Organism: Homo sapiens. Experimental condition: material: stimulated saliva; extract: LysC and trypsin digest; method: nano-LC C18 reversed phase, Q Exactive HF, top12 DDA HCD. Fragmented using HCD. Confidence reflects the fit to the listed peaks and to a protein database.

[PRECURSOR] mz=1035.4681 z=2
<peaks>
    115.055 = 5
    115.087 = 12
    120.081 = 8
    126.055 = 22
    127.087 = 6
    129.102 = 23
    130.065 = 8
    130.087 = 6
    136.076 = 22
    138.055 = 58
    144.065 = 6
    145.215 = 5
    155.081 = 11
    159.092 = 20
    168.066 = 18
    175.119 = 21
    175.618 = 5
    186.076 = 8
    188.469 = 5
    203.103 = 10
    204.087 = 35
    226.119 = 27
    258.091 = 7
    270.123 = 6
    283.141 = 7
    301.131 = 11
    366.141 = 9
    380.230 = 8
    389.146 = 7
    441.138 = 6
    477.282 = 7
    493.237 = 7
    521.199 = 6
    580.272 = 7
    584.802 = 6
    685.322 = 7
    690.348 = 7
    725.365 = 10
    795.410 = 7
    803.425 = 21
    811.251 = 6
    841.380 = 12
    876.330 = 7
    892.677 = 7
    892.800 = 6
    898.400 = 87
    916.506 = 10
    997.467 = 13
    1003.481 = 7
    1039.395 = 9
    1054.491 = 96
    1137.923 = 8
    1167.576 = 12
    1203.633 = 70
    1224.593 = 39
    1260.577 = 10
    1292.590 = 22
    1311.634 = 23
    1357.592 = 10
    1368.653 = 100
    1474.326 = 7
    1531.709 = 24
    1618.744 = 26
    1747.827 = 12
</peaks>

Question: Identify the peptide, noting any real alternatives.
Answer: GGSSYSYGSGLGVGGGFSSSSGR (prob. 0.99)

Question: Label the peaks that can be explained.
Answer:
1368.653,y16
1054.491,y12
898.400,y10
1224.593,y14
1618.744,y18
1531.709,y17
1311.634,y15
136.076,immonium Y
175.119,y1
997.467,y11
841.380,y9
1167.576,y13
120.081,immonium F
493.237,y5
580.272,y6
521.199,b6-H2O